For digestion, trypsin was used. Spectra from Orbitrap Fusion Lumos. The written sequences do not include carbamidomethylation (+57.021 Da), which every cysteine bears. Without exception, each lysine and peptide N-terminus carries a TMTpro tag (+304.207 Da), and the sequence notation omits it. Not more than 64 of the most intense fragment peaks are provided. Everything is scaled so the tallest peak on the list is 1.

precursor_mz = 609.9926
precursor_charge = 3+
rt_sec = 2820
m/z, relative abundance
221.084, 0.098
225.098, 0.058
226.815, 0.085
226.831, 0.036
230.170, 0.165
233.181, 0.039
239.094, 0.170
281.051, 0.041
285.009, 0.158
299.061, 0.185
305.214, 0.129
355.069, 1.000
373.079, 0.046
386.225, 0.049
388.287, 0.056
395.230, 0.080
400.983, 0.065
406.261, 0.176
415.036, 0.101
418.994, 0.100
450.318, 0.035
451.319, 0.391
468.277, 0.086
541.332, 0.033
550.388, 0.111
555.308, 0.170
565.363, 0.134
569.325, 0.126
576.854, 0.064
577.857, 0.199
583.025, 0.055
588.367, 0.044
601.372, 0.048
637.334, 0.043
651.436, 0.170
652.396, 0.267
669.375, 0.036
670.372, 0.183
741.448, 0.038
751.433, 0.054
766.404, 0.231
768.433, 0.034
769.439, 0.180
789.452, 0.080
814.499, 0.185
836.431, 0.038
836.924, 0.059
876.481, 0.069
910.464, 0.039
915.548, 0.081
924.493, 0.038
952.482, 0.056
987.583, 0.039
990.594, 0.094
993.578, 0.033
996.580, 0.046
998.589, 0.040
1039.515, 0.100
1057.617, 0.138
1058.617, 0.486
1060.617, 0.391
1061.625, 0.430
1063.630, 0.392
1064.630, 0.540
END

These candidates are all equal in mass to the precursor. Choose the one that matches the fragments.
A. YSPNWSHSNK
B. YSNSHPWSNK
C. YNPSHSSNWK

A. The matched b and y ions number 12 for A, 6 for B and 4 for C.

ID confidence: 99%
Assigned peaks:
y1: 451.319
y2: 565.363
y3: 652.396
y4: 789.452
y4²⁺: 395.230
y5: 876.481
y8²⁺: 637.334
b1: 468.277
b2: 555.308
b4: 766.404
b5: 952.482
b6: 1039.515
y4-H2O²⁺: 386.225
a5: 924.493
tag ion: 305.214